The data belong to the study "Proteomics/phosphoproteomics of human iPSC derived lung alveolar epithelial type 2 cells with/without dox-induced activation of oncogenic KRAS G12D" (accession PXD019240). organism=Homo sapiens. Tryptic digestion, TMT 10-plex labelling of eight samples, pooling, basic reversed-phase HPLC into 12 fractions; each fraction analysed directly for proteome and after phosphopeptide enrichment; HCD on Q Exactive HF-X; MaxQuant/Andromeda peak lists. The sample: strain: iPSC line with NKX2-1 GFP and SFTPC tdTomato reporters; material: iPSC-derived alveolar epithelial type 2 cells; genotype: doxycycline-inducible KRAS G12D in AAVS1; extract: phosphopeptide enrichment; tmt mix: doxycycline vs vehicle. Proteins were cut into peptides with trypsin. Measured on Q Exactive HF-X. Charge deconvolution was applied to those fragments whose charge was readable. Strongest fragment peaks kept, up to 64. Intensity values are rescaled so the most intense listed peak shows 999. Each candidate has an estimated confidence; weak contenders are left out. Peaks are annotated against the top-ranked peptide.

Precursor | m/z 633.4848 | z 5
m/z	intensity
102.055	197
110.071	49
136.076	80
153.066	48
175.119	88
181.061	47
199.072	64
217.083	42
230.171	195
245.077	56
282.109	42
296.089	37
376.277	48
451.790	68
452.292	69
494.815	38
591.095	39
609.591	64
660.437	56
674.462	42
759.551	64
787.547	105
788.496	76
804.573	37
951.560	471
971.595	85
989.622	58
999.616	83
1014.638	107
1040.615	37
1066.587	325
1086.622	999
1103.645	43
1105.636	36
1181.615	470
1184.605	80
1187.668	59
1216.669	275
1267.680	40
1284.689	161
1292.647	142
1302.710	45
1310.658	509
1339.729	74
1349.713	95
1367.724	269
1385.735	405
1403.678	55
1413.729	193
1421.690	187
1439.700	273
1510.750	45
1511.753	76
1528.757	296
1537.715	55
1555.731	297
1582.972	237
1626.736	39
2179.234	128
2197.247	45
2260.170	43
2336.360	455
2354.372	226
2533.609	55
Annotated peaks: 175.12 is y1 +R, 660.44 is y3 +QK[+229.1629], 788.50 is y4 +Q, 951.56 is y5 +Y, 1066.59 is y6 +D, 1181.62 is y7 +D, 1310.66 is y8 +E, 1439.70 is y9 +E, 674.46 is b2 +[+229.1629]-K[+229.1629]S, 787.55 is b3 +L, 451.79 is b4++ +D, 1184.61 is b6 +S[+79.9663]D, 1292.65 is y8-H2O, 1421.69 is y9-H2O, 1537.72 is y10-NH3, 971.60 is b5-H3PO4, 1086.62 is b6-H3PO4, 1626.74 is b10-H3PO4, 759.55 is a3, 217.08 is internal DE-CO, 245.08 is internal DE, 102.06 is Imm-E, 136.08 is Imm-Y, 230.17 is whole tag, 452.29 is b4++ M+1
Sequences that fit:
  [+229.1629]-K[+229.1629]SLDS[+79.9663]DES[+79.9663]EDEEDDYQQK[+229.1629]R, 0.99
Modified residues: a TMT 6/10/11-plex tag on the N-terminus, a TMT 6/10/11-plex tag on K1, phosphorylation on S5, phosphorylation on S8 and a TMT 6/10/11-plex tag on K18
Calculated monoisotopic mass: 3162.3888 Da
Mass error: -0.4 ppm
Intensity explained: 52%
Bonds covered: 12 of 18
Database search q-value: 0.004
From protein: 28 kDa heat- and acid-stable phosphoprotein (PDAP1, Q13442)
Location: 56-74
Taxon: Homo sapiens
Neutral mass: 3162.388 Da
Order taken from the database: K1-S2, S5-D6, E7-D10, Q17-K18